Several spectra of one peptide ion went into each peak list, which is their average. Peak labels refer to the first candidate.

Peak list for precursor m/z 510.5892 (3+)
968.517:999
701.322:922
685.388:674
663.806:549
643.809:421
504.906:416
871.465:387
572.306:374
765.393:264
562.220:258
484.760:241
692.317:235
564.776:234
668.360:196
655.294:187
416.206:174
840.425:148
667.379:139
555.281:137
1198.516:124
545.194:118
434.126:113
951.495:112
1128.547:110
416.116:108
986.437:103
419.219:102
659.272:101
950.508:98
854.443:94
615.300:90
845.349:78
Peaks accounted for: y(4) = 416.206 | y(5) +R = 572.306 | y(6) +L = 685.388 | y(7) +W = 871.465 | y(8) +P = 968.517 | y(8) 2+ = 484.760 | y(9) +C[+57.0215] = 1128.547 | y(9) 2+ = 564.776 | y(10) 2+ +T = 615.300 | y(11) 2+ +G = 643.809 | y(12) 2+ +N[+0.9840] = 701.322 | b(5) = 562.220 | b(6) +P = 659.272 | b(7) +W = 845.349 | b(11) 2+ = 663.806 | b(12) 2+ +G = 692.317 | y(5)-NH3 = 555.281 | y(6)-H2O = 667.379 | y(6)-NH3 = 668.360 | y(7)-NH3 = 854.443 | y(8)-H2O = 950.508 | y(8)-NH3 = 951.495 | b(5)-NH3 = 545.194 | b(11)-NH3 2+ = 655.294 | p-NH3 3+ = 504.906 | internal N[+0.9840]GTC[+57.0215] = 434.126 | internal PWLRPD = 765.393
Ranking:
1. KN[+0.9840]GTC[+57.0215]PWLRPDGK 0.99
Mods: deamidation on N2 and carbamidomethylation on C5
Formula: C66H104N20O20S
Calculated monoisotopic mass: 1528.7456 Da
Intensity explained: 93%

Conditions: Sample source (organism): Zea mays. How were the ions fragmented? By CID.